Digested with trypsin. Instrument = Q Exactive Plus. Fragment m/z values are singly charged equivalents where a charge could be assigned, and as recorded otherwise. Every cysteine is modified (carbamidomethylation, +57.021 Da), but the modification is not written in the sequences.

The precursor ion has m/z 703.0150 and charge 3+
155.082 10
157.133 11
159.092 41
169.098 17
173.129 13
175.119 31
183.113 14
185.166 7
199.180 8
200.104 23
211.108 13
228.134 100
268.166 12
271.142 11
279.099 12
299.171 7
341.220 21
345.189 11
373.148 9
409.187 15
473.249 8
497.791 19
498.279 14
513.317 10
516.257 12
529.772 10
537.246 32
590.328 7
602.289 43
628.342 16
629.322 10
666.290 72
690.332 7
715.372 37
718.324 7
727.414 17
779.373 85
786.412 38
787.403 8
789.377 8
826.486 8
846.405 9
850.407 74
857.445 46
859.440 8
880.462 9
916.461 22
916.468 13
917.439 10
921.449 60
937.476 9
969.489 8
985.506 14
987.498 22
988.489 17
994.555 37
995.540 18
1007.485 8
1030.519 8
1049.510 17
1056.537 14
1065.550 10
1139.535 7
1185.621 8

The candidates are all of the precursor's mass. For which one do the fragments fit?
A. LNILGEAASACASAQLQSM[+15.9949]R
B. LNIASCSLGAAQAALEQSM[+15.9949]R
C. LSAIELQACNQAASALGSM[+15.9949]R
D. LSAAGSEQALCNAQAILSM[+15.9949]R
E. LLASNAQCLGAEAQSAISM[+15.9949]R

B = LNIASCSLGAAQAALEQSM[+15.9949]R. Matches (b and y ions) = 6 for A, 13 for B, 3 for C, 2 for D and 2 for E.

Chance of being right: 99%
Assigned peaks:
y1	175.119
int(AQ)	200.104
b2-NH3	211.108
b2	228.134
int(AAQ)	271.142
int(NIA)	299.171
b3	341.220
y3-CH4SO	345.189
y3	409.187
y4-CH4SO	473.249
y9-H2O++	516.257
y4	537.246
y5-CH4SO	602.289
y5	666.290
y6-CH4SO	715.372
y6	779.373
y7-CH4SO	786.412
y7	850.407
y8-CH4SO	857.445
b8	859.440
b9	916.461
y8	921.449
b10-H2O	969.489
y9-CH4SO	985.506
b10	987.498
y9	1049.510